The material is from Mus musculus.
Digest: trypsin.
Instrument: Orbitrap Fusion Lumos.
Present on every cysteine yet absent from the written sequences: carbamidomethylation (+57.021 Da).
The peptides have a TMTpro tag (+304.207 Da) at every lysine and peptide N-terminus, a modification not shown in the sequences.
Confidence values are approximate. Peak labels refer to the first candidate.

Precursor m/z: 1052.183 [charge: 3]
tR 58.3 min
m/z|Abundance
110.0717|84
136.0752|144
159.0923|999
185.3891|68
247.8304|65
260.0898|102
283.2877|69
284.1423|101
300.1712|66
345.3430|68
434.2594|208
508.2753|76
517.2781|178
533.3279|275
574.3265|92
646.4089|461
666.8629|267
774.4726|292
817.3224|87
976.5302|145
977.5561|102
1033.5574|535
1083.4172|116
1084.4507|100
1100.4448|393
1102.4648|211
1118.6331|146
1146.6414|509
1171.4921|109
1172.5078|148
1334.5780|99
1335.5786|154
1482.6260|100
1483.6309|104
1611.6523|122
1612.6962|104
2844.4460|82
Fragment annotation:
| m/z | ion |
|---|---|
| 817.32 | y6 |
| 1100.44 | y8 +PW |
| 1171.49 | y9 +A |
| 434.26 | b1 +E |
| 533.33 | b2 +V |
| 646.41 | b3 +I |
| 774.47 | b4 +Q |
| 976.53 | b6 +SD |
| 1033.56 | b7 +G |
| 1146.64 | b8 +L |
| 260.09 | internal SDG |
| 284.14 | internal PW |
| 300.17 | internal LW |
| 110.07 | Imm-H |
| 136.08 | Imm-Y |
| 159.09 | Imm-W |
Possible sequences: {"EVIQSDGLWLVEFYAPWCGHCQR": 0.99}
Mods: only the fixed ones
Calculated mass: 3153.5125 Da
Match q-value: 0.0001
Protein: Protein disulfide-isomerase A6 (Pdia6, Q922R8)
Position in protein: 38-60
Species: Mus musculus
Measured neutral mass: 3153.527 Da